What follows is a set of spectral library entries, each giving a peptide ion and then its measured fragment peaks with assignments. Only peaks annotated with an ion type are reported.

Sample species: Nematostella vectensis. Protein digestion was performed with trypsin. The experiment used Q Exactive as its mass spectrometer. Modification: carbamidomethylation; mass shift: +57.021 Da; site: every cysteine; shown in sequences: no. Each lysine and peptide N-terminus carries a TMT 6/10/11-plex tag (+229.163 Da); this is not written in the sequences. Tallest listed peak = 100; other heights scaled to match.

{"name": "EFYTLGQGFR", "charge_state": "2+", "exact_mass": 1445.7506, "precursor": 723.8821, "mass_to_charge": [230.1693,175.1183,359.2113,1088.5474,770.3894,120.0805,331.2163,136.0752,669.3397,506.2799,158.0917,940.4917,778.4189,883.4739,362.1808,112.0867,1125.5728,677.3710,752.3790,564.2847,101.0709,177.1013,1068.5541,478.2840,305.1593,641.3458,547.2598,865.4625,186.0867,742.3942,379.2072,205.0964,1040.5549,322.1859,157.1079,243.1079,171.1120,102.0549,855.4761,490.2387,660.3436], "rel_int": [100,62,54,44,40,40,33,29,29,28,24,20,18,16,15,13,13,12,12,11,11,10,10,10,9,8,7,7,6,6,6,5,5,5,4,4,4,4,4,3,3], "ion": ["tag ion","y1+","b1+","y9+","b4+","immonium F","a1+","immonium Y","b3+","b2+","y1-NH3+","b6+","y7+","b5+","y3-NH3+","immonium R-NH3","b8+","y6+","b4-H2O+","y5+","immonium Q","internal GF-CO","b7+","a2+","y2-NH3+","a3+","y5-NH3+","b5-H2O+","internal GQ","a4+","y3+","internal GF","a7+","y2+","y1-H2O+","internal GQG","internal LG","immonium E","a5+","y4-NH3+","y6-NH3+"]}
Match confidence: near certain

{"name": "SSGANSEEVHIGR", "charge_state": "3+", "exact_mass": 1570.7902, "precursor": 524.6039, "mass_to_charge": [482.2812,110.0711,532.2905,102.0549,345.2228,646.3330,461.2536,581.3490,232.1394,175.1181,710.3911,715.3536,230.1692,991.4487,504.2956,733.3642,862.4058,692.3807,251.1490,223.1543,158.0917,926.4657,215.1129,839.4329,237.1335,217.0809,112.0865,404.2325,317.2006,618.3376,465.2543,963.4545,844.3959,974.4234,199.0705,1090.5168,189.0862,834.4109,433.2588,350.2169,259.0913,328.1964,346.1231,821.4221,209.1388,186.0867,241.0806,973.4354,157.1078], "rel_int": [100,60,46,44,41,40,38,36,34,30,27,25,25,17,15,14,13,12,12,11,10,10,10,10,9,7,7,7,6,6,6,5,5,5,5,5,5,4,3,3,3,3,3,3,2,2,2,2,2], "ion": ["y4+","immonium H","b4+","immonium E","y3+","b5+","b3+","y5+","y2+","y1+","y6+","b6-H2O+","tag ion","b8+","a4+","b6+","b7+","y6-H2O+","internal HI","internal HI-CO","y1-NH3+","y8+","y2-NH3+","y7+","internal VH","internal SE","immonium R-NH3","b2+","b1+","a5+","y4-NH3+","a8+","b7-H2O+","b8-NH3+","internal SE-H2O","b9+","internal SE-CO","a7+","a3+","internal VHI","internal EE","y3-NH3+","internal SEE","y7-H2O+","internal VH-CO","internal AN","internal EE-H2O","b8-H2O+","y1-H2O+"]}
Match confidence: near certain